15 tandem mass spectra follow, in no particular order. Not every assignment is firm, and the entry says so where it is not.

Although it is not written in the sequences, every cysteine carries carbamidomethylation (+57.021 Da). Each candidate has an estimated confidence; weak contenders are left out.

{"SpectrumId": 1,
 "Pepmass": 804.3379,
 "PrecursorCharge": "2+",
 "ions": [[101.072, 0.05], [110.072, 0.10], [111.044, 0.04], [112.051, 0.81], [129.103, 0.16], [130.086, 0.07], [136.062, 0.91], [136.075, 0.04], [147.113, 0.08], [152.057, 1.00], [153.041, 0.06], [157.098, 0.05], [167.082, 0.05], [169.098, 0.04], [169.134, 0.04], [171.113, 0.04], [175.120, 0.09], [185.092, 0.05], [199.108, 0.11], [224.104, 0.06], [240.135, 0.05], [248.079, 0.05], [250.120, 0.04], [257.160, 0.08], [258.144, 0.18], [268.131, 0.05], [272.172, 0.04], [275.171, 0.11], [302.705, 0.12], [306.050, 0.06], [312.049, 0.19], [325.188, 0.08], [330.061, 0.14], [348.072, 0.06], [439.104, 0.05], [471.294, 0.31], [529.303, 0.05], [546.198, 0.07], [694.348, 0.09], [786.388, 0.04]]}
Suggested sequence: TPS[Phospho]PTTYQT[Phospho]PVQK [toss-up, 60%]; else TPS[Phospho]PT[Phospho]TYQTPVQK [long shot, 10%]; else TPS[Phospho]PTT[Phospho]YQTPVQK [long shot, 10%]
Peak assignments (best match): immonium Q (101.072) | y1-H2O (129.103) | y1-NH3 (130.086) | immonium Y (136.075) | y1 (147.113) | a2 (171.113) | b2 (199.108) | y2-H2O (257.160) | y2-NH3 (258.144) | b3-H3PO4 (268.131) | y2 (275.171) | y4 (471.294) | b5-H2O (546.198)

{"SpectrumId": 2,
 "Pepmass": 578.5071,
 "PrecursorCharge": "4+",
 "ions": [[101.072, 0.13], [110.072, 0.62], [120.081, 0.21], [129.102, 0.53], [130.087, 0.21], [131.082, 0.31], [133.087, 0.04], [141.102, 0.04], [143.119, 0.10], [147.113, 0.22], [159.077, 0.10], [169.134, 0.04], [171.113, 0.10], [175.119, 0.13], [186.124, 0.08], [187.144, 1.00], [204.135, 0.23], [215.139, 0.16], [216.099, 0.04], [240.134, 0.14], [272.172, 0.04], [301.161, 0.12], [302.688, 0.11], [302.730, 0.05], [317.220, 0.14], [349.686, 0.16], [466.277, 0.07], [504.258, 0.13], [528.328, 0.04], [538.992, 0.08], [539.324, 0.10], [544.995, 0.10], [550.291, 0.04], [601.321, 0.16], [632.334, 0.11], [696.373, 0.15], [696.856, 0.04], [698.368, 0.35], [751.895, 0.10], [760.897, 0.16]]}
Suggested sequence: SATTNDIHS[Phospho]GHQFHPPPMTR [toss-up, 40%]; else SATT[Phospho]NDIHSGHQFHPPPMTR [long shot, 20%]; else SAT[Phospho]TNDIHSGHQFHPPPMTR [long shot, 20%]
Peak assignments (best match): immonium Q (101.072) | immonium H (110.072) | immonium F (120.081) | a2 (131.082) | b2 (159.077) | y1 (175.119) | y5++ (301.161) | y6++ (349.686) | y4 (504.258) | y18++++ (538.992) | y5 (601.321) | y6 (698.368)

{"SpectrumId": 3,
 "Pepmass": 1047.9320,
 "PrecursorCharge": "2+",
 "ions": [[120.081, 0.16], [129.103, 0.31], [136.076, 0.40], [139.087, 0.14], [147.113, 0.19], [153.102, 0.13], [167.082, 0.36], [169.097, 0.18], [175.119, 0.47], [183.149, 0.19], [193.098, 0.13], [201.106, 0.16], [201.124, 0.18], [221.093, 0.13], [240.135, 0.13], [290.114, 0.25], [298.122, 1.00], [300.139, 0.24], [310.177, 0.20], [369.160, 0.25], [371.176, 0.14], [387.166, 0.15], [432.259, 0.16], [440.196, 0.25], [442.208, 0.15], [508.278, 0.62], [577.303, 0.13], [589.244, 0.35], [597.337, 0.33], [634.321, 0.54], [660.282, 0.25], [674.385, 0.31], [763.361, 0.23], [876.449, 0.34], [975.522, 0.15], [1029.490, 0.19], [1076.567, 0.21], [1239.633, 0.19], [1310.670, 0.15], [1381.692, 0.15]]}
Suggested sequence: GYS[Phospho]PMAAYTVIEGS[Phospho]PTYK [near certain, 99%]
Peak assignments: y1-H2O (129.103) | immonium Y (136.076) | y1 (147.113) | a2 (193.098) | internal-TV (201.124) | b2 (221.093) | b3-H3PO4 (290.114) | internal-PMA (300.139) | y2 (310.177) | internal-PMAA (371.176) | b4-H3PO4 (387.166) | y4 (508.278) | y5-H3PO4 (577.303) | b6-H3PO4 (589.244) | y6-H3PO4 (634.321) | b7-H3PO4 (660.282) | y7-H3PO4 (763.361) | y8-H3PO4 (876.449) | y9-H3PO4 (975.522) | y10-H3PO4 (1076.567) | y11-H3PO4 (1239.633) | y12-H3PO4 (1310.670) | y13-H3PO4 (1381.692)

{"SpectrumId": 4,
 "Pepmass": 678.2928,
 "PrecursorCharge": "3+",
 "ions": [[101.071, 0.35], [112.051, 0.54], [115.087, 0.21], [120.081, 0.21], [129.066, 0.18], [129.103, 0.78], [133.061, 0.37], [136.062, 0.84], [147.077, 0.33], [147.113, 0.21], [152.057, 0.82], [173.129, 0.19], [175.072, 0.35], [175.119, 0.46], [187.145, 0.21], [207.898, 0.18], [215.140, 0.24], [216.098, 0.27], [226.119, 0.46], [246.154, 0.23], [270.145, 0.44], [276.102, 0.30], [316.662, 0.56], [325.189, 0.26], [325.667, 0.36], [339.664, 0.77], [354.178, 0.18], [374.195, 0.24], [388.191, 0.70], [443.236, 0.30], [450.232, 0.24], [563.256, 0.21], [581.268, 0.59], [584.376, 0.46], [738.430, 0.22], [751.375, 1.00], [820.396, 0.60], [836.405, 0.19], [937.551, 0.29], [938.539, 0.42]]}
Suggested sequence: SSLTS[Phospho]GSSSIKS[Phospho]PGFSTSR [long shot, 30%]; else SSLTSGS[Phospho]SSIKS[Phospho]PGFSTSR [long shot, 15%]; else SSLT[Phospho]SGSSSIKS[Phospho]PGFSTSR [long shot, 15%]; else SSLTSGSSS[Phospho]IKS[Phospho]PGFSTSR [long shot, 15%]
Peak assignments (best match): immonium F (120.081) | a2 (147.077) | b2 (175.072) | y1 (175.119) | b3-H2O (270.145) | y4 (450.232) | y7 (751.375) | y8-H3PO4 (820.396)

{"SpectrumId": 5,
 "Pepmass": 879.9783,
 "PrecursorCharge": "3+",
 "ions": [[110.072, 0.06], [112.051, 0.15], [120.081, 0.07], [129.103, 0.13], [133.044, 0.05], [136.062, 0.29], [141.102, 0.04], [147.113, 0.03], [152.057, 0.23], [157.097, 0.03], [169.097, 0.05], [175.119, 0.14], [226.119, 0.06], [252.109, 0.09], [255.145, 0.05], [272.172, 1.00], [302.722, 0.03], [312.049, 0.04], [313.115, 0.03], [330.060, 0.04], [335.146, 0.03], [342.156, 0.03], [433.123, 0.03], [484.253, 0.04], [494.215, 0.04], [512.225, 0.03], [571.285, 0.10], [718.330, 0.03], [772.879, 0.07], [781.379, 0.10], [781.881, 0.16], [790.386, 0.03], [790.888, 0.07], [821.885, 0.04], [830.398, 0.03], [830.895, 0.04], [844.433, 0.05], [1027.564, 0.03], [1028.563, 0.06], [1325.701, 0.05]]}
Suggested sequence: GFHST[Phospho]PAASGDEDS[Phospho]DCCLSPDPR [long shot, 30%]; else GFHS[Phospho]TPAASGDEDS[Phospho]DCCLSPDPR [long shot, 15%]; else GFHSTPAAS[Phospho]GDEDS[Phospho]DCCLSPDPR [long shot, 10%]; else GFHST[Phospho]PAAS[Phospho]GDEDSDCCLSPDPR [long shot, 10%]
Peak assignments (best match): immonium H (110.072) | immonium F (120.081) | immonium C(cam) (133.044) | internal-PA-CO (141.102) | internal-PA (169.097) | y1 (175.119) | y2-NH3 (255.145) | y2 (272.172) | b3 (342.156) | y4 (484.253) | b5-H3PO4 (512.225) | y5 (571.285)

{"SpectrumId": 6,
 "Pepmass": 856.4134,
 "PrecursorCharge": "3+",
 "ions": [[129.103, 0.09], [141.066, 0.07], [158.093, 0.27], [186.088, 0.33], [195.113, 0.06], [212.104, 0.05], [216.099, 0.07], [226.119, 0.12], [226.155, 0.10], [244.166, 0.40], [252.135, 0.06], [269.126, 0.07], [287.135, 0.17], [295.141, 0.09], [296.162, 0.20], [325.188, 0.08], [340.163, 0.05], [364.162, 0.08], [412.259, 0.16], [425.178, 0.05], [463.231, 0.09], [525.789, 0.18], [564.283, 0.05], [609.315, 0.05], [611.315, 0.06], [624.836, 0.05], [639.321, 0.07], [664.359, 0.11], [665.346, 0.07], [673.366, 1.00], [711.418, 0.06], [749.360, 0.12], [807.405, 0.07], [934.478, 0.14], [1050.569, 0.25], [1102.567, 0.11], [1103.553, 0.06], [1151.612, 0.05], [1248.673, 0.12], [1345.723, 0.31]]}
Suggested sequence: NATSS[Phospho]PQVTNAAPPTPNQGNKPAPK [likely, 65%]; else NATSSPQVT[Phospho]NAAPPTPNQGNKPAPK [long shot, 10%]; else NATS[Phospho]SPQVTNAAPPTPNQGNKPAPK [long shot, 10%]
Peak assignments (best match): y1-H2O (129.103) | a2 (158.093) | b2 (186.088) | internal-PP (195.113) | internal-PN (212.104) | internal-TN (216.099) | internal-PQ (226.119) | y2-H2O (226.155) | y2 (244.166) | b3-H2O (269.126) | b3 (287.135) | internal-PPT (296.162) | internal-PQV (325.188) | internal-PNQ (340.163) | y4 (412.259) | y10++ (525.789) | internal-PQVTNA (611.315) | y12++ (624.836) | internal-PNQGNK (639.321) | y13-H2O++ (664.359) | y13++ (673.366) | y7 (711.418) | y10 (1050.569) | y11 (1151.612) | y12 (1248.673) | y13 (1345.723)

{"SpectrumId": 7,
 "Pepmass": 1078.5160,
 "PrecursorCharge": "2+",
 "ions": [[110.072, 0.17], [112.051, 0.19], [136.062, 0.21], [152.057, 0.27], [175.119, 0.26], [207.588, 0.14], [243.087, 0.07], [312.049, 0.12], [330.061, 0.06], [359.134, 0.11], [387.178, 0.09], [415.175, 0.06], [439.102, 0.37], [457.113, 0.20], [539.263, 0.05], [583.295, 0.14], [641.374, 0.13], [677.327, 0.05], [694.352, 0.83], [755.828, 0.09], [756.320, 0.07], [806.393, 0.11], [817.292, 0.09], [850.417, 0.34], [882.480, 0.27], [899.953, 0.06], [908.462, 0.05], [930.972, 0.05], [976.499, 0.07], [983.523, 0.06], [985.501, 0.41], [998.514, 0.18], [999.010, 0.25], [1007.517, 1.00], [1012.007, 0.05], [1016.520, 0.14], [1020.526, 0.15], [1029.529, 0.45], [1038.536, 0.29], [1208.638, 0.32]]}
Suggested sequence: TPNNRPTS[Phospho]PQTPGSPGALQR [likely, 75%]; else TPNNRPT[Phospho]SPQTPGSPGALQR [long shot, 10%]
Peak assignments (best match): y1 (175.119) | b5 (583.295) | y6 (641.374) | b8-H3PO4 (850.417) | y9 (882.480) | y10 (983.523) | p-H3PO4++ (1029.529) | y12 (1208.638)

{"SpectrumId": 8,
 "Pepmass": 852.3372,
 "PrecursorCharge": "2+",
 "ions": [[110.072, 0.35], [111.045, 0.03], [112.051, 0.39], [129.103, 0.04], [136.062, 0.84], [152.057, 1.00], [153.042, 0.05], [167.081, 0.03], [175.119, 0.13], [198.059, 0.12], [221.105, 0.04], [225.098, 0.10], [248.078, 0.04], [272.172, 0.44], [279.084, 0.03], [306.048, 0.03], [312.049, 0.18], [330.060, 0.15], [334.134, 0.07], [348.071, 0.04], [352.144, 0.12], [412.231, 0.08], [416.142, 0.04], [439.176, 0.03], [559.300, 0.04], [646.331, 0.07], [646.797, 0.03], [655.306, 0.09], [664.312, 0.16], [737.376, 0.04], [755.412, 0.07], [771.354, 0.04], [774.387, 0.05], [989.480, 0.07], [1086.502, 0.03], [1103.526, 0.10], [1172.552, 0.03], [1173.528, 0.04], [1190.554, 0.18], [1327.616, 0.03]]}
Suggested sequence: M[Oxidation]MHSNSQQSFAS[Phospho]PR [likely, 65%]; else MM[Oxidation]HSNSQQSFAS[Phospho]PR [long shot, 35%]
Peak assignments (best match): immonium H (110.072) | y1 (175.119) | y2 (272.172) | b2 (279.084) | b3-CH4SO (352.144) | y4-H3PO4 (412.231) | b3 (416.142) | b4-CH4SO (439.176) | y5-H3PO4 (559.300) | y6-H3PO4 (646.331) | y12-H3PO4++ (664.312) | y7-H3PO4 (774.387) | y9-H3PO4 (989.480) | y10-H3PO4 (1103.526) | y11-H3PO4 (1190.554) | y12-H3PO4 (1327.616)

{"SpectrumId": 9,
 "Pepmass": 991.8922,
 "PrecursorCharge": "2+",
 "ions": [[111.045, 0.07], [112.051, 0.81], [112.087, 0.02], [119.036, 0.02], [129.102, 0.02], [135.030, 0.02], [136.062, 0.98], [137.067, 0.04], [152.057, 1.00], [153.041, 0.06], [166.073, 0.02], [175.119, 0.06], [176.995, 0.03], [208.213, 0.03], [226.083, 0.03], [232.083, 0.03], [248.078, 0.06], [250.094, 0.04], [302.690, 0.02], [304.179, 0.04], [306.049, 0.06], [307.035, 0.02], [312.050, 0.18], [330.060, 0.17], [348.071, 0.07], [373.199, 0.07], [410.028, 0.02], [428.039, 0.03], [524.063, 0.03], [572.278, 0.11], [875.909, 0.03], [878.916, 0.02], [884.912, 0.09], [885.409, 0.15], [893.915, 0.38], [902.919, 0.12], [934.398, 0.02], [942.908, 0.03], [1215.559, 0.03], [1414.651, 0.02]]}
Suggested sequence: RFS[Phospho]GSTAASGNQS[Phospho]PNGER [long shot, 35%]; else RFS[Phospho]GSTAAS[Phospho]GNQSPNGER [long shot, 5%]
Peak assignments (best match): immonium R-NH3 (112.087) | y1 (175.119) | b2 (304.179) | b3-H3PO4 (373.199) | y5 (572.278) | p-H3PO4++ (942.908) | y15-H3PO4 (1414.651)

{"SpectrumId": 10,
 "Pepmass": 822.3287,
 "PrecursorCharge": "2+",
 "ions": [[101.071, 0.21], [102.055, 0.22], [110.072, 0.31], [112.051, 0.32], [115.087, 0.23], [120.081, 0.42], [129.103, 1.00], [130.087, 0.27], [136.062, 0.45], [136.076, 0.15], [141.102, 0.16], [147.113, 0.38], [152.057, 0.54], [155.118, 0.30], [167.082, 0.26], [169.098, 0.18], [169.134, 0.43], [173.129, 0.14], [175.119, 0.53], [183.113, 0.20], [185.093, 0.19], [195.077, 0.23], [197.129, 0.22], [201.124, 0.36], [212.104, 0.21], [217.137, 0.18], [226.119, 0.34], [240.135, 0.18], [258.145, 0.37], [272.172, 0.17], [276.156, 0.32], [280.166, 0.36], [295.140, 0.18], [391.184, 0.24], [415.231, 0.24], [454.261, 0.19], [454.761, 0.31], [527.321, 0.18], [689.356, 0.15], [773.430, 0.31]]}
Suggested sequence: SIT[Phospho]SGT[Phospho]TFNALDEK [long shot, 25%]; else SIT[Phospho]SGTT[Phospho]FNALDEK [long shot, 20%]; else SITS[Phospho]GTT[Phospho]FNALDEK [long shot, 15%]; else SITS[Phospho]GT[Phospho]TFNALDEK [long shot, 10%]
Peak assignments (best match): immonium E (102.055) | immonium F (120.081) | y1-H2O (129.103) | y1-NH3 (130.087) | y1 (147.113) | a2 (173.129) | b2-H2O (183.113) | b2 (201.124) | y2-H2O (258.145) | y2 (276.156) | y3 (391.184)

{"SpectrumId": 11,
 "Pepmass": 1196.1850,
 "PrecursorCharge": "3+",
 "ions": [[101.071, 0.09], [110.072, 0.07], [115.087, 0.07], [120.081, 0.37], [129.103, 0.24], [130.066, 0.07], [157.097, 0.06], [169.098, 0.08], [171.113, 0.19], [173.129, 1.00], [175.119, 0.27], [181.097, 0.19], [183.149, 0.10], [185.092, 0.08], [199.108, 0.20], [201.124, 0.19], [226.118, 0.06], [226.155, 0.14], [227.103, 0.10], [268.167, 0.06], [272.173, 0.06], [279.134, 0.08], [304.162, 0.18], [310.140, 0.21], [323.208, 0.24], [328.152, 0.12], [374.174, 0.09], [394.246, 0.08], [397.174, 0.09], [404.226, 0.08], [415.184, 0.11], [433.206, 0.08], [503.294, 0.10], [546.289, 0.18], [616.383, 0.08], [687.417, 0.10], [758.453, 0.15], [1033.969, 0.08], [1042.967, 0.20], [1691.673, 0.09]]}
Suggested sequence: TVPTESFFNFFSPPKAPTDDDES[Phospho]TTSDIEER [long shot, 20%]; else TVPTESFFNFFSPPKAPTDDDESTTS[Phospho]DIEER [long shot, 15%]; else TVPTESFFNFFSPPKAPTDDDEST[Phospho]TSDIEER [long shot, 10%]; else TVPTESFFNFFSPPKAPTDDDESTT[Phospho]SDIEER [long shot, 10%]
Peak assignments (best match): immonium F (120.081) | internal-SP-CO (157.097) | internal-AP (169.098) | internal-PT-CO (171.113) | a2 (173.129) | y1 (175.119) | internal-PT-H2O (181.097) | internal-SP (185.092) | internal-PT (199.108) | b2 (201.124) | internal-PK (226.155) | y2 (304.162) | internal-PTE-H2O (310.140) | internal-PPK (323.208) | internal-PTE (328.152) | internal-PPKA (394.246) | internal-PTES (415.184) | y3 (433.206) | y4 (546.289) | y19-H3PO4++ (1042.967)

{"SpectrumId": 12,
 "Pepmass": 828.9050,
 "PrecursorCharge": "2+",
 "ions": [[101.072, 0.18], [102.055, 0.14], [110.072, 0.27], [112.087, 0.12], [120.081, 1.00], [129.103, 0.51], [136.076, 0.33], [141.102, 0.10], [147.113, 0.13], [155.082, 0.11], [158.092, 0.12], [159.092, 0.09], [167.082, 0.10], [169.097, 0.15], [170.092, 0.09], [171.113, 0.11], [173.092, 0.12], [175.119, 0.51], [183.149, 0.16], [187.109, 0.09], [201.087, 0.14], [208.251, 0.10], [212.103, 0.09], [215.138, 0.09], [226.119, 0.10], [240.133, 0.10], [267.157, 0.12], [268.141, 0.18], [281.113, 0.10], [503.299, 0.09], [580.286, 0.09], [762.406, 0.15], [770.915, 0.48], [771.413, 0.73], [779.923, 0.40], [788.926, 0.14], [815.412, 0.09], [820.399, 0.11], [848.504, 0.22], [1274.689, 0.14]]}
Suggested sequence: QRS[Phospho]LEDFVVSLQR [very likely, 90%]
Peak assignments: a1 (101.072) | immonium E (102.055) | immonium R-NH3 (112.087) | immonium F (120.081) | y1-NH3 (158.092) | y1 (175.119) | b2-H2O (267.157) | b2-NH3 (268.141) | y4 (503.299) | p-H3PO4++ (779.923) | p-NH3++ (820.399) | y7 (848.504) | y11-H3PO4 (1274.689)

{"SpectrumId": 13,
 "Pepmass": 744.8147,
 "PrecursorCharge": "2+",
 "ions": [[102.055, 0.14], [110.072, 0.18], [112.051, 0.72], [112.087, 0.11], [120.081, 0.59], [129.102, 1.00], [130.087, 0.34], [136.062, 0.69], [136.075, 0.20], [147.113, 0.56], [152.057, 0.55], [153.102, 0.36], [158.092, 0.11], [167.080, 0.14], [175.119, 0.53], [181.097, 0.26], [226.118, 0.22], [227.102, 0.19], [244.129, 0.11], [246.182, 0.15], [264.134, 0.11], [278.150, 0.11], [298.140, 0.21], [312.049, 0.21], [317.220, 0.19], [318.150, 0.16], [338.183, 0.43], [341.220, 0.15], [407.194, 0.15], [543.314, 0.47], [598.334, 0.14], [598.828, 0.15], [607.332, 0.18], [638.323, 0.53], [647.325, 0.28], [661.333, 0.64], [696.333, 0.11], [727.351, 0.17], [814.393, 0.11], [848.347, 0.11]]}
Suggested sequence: [Acetyl]-GSFDKSS[Phospho]DPEAVK [toss-up, 55%]; else [Acetyl]-GSFDKS[Phospho]SDPEAVK [toss-up, 40%]
Peak assignments (best match): immonium E (102.055) | immonium F (120.081) | y1-H2O (129.102) | y1-NH3 (130.087) | y1 (147.113) | y2 (246.182) | internal-PEA (298.140) | y3 (317.220) | y5 (543.314) | y7-H3PO4 (727.351) | y8-H3PO4 (814.393) | b8-H3PO4 (848.347)

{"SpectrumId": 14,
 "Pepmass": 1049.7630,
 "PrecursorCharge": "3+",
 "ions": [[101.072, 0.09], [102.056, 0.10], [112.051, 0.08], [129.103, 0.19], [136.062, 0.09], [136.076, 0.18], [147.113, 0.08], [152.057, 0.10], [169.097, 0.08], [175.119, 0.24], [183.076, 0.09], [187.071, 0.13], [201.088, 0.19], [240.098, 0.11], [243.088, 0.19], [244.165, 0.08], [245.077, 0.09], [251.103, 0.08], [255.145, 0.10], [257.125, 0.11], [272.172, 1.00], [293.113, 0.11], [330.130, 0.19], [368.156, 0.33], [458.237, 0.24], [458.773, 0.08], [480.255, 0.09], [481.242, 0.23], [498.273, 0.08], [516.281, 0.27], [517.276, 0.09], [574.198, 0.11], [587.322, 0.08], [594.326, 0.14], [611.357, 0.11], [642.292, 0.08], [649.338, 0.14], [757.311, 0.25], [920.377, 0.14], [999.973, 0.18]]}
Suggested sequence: QQQLLLEAAGGEDGEDAEM[Oxidation]QYDS[Phospho]DGEPR [very likely, 90%]
Peak assignments: a1 (101.072) | immonium E (102.056) | immonium Y (136.076) | y1 (175.119) | internal-EA-H2O (183.076) | internal-GE (187.071) | internal-EA (201.088) | b2-NH3 (240.098) | internal-ED (245.077) | y2-NH3 (255.145) | b2 (257.125) | y2 (272.172) | b3-NH3 (368.156) | y4 (458.237) | b4-H2O (480.255) | b4-NH3 (481.242) | b4 (498.273) | b5-NH3 (594.326) | b5 (611.357) | y6-H3PO4 (642.292) | y7-H3PO4 (757.311) | y8-H3PO4 (920.377)

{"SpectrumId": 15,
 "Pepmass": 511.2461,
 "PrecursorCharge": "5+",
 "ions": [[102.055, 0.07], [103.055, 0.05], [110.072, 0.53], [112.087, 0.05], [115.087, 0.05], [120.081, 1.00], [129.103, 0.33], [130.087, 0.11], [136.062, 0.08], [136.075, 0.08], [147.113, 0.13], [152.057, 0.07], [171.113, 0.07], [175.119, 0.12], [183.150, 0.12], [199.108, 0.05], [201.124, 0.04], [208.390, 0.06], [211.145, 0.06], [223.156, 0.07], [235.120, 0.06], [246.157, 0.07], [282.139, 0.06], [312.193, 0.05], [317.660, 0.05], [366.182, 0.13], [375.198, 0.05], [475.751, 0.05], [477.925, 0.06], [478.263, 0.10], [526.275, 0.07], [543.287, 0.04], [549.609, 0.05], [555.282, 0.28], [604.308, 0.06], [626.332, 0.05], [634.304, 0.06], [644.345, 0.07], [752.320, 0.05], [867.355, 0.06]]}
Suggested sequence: TPLFNAFSQARPDS[Phospho]GHGRPTTSK [long shot, 20%]; else TPLFNAFS[Phospho]QARPDSGHGRPTTSK [long shot, 15%]; else TPLFNAFSQARPDSGHGRPT[Phospho]TSK [long shot, 5%]; else TPLFNAFSQARPDSGHGRPTTS[Phospho]K [long shot, 5%]
Peak assignments (best match): immonium H (110.072) | immonium R-NH3 (112.087) | immonium F (120.081) | y1-H2O (129.103) | y1-NH3 (130.087) | y1 (147.113) | a2 (171.113) | internal-PL-CO (183.150) | b2 (199.108) | internal-PL (211.145) | b3 (312.193) | b5-H2O (555.282) | b6-H2O (626.332) | b6 (644.345)

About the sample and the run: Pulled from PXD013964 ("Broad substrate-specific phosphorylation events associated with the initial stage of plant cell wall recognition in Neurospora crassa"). The origin of the sample is Neurospora crassa. Digestion: trypsin. Acquired on Q Exactive.